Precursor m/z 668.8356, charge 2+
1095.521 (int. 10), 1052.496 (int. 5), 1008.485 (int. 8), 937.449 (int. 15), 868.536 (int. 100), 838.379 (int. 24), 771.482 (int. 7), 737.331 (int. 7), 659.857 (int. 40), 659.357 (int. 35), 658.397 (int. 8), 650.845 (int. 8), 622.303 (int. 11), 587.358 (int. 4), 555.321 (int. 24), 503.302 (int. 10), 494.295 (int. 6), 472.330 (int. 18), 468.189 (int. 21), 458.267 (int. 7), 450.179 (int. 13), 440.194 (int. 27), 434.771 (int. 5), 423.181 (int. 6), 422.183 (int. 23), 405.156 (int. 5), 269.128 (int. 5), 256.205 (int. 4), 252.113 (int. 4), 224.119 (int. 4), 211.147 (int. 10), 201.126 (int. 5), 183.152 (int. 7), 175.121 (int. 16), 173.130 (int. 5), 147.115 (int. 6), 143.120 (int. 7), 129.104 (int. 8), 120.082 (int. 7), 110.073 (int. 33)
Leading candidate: AGLSAVTDGEFNR (99%)
Chemical formula: C56H89N17O21
Error: +11.0 ppm
Matched intensity: 17%
Bonds covered: 7 of 12
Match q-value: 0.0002
Organism: Leuconostoc gelidum
Precursor neutral mass: 1335.657 Da
Residues whose order the peaks leave open: A1-L3, G9-N12
Fragment annotation:
1095.521 (int. 10) (y10), 1052.496 (int. 5) (?), 1008.485 (int. 8) (y9), 937.449 (int. 15) (y8), 868.536 (int. 100) (?), 838.379 (int. 24) (y7), 771.482 (int. 7) (?), 737.331 (int. 7) (y6), 659.857 (int. 40) (?), 659.357 (int. 35) (?), 658.397 (int. 8) (?), 650.845 (int. 8) (?), 622.303 (int. 11) (y5), 587.358 (int. 4) (?), 555.321 (int. 24) (?), 503.302 (int. 10) (?), 494.295 (int. 6) (?), 472.330 (int. 18) (?), 468.189 (int. 21) (?), 458.267 (int. 7) (?), 450.179 (int. 13) (?), 440.194 (int. 27) (?), 434.771 (int. 5) (?), 423.181 (int. 6) (?), 422.183 (int. 23) (?), 405.156 (int. 5) (?), 269.128 (int. 5) (?), 256.205 (int. 4) (?), 252.113 (int. 4) (?), 224.119 (int. 4) (?), 211.147 (int. 10) (?), 201.126 (int. 5) (?), 183.152 (int. 7) (?), 175.121 (int. 16) (y1), 173.130 (int. 5) (?), 147.115 (int. 6) (?), 143.120 (int. 7) (?), 129.104 (int. 8) (?), 120.082 (int. 7) (Imm-F), 110.073 (int. 33) (?)
Probably co-isolated: ESNHPLADAILR (2+, m/z 668.36): b4 = 468.189; y4 = 472.330; y5 = 587.358; y6 = 658.397; y7 = 771.482; y8 = 868.536

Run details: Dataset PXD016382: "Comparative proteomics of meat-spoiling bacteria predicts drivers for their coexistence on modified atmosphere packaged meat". The sample: material: bacterial cells; medium: meat simulation medium; time: exponential growth phase. The protease here was trypsin. Acquisition details: instrument Q Exactive HF-X, fragmentation HCD.